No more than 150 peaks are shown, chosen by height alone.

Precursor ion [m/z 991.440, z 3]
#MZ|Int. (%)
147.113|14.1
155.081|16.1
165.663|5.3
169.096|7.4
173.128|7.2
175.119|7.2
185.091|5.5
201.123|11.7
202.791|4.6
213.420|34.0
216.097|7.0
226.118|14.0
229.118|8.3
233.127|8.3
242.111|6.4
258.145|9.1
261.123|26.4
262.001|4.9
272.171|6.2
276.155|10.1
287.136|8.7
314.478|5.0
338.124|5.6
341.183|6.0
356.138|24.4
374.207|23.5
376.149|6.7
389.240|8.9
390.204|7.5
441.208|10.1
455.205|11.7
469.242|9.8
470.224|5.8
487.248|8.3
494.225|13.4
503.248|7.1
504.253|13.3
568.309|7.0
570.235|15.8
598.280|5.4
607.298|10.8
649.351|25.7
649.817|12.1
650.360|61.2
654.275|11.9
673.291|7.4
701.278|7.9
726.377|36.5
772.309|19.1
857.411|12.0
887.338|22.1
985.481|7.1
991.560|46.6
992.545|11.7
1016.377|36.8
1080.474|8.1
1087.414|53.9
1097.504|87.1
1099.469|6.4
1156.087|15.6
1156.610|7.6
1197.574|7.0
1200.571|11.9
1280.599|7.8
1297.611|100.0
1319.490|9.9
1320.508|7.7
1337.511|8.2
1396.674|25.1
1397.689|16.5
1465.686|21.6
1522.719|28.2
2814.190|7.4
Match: SMHVDMADEAYSIGPAPSQQSYLSMEK (confident)
Modifications: none
Elemental formula: C126H194N32O45S3
Matched intensity: 45%
Bonds covered: 18 of 26
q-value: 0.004
From protein: Methylcrotonoyl-CoA carboxylase subunit alpha, mitochondrial (MCCC1, Q96RQ3)
Residues: 86-112
Organism: Homo sapiens
Neutral mass: 2971.298 Da
Cleavage: one end was not made by the enzyme
Ion assignments:
- y1, 147.11
- int. GP, 155.08
- int. PA, 169.10
- int. SI-CO, 173.13
- int. PS, 185.09
- int. SI, 201.12
- int. SQ, 216.10
- int. GPA, 226.12
- y2-H2O, 258.15
- y2, 276.16
- b3-H2O, 338.12
- b3, 356.14
- int. PSQQ, 441.21
- b4, 455.21
- y4, 494.23
- b5, 570.24
- b6, 701.28
- b7, 772.31
- y7, 857.41
- b8, 887.34
- y8, 985.48
- b9, 1016.38
- b10, 1087.41
- y10, 1200.57
- y11-NH3, 1280.60
- y11, 1297.61
- b12-H2O, 1319.49
- b12, 1337.51
- y13, 1465.69
- y14, 1522.72

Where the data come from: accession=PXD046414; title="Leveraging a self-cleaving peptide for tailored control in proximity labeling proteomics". The sample analysed here came from Homo sapiens. Sample conditions: material: cells; extract: streptavidin pull-down of biotinylated proteins. The proteins underwent trypsin digestion. Data were collected on Q Exactive HF. Fragment peaks have been charge-reduced to 1+ wherever their charge could be determined.